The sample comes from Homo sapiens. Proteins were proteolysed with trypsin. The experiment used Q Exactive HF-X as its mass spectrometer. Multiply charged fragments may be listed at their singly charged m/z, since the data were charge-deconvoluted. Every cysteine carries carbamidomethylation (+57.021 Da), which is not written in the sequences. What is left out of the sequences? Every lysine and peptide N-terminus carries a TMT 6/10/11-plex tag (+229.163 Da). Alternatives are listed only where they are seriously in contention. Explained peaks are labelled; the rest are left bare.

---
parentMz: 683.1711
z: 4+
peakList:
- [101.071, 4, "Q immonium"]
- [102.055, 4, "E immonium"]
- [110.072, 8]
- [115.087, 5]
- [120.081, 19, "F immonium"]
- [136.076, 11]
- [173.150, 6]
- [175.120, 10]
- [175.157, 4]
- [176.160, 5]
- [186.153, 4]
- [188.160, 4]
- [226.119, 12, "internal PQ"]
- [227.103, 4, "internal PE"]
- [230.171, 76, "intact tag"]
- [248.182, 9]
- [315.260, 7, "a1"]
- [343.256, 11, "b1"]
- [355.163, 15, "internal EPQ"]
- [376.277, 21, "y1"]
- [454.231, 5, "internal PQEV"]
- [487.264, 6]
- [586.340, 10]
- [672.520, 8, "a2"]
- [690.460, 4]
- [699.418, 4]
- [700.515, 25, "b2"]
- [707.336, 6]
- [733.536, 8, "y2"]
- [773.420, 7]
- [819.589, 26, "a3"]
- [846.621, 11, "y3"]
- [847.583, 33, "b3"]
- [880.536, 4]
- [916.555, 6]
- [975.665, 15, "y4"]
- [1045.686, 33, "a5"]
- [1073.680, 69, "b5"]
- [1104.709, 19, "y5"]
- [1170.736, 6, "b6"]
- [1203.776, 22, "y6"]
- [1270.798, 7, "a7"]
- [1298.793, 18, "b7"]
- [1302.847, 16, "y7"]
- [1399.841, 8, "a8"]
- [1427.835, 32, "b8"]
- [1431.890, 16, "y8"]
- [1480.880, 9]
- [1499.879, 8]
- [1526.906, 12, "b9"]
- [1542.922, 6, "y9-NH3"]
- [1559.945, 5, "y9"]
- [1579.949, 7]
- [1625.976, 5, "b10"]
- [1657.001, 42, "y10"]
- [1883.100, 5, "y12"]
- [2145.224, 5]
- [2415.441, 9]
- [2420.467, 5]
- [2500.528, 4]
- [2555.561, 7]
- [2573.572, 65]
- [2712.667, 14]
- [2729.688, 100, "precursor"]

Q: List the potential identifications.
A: LKFPEPQEVVEELKK
Reliability: near certain, 99%
Lower-ranked matches: -

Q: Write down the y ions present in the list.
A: y1, y2, y3, y4, y5, y6, y7, y8, y9, y10 and y12.

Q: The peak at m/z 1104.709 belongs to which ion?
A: Ion y5 is the peak at m/z 1104.709: the last 5 residues (EELKK), charge 1+.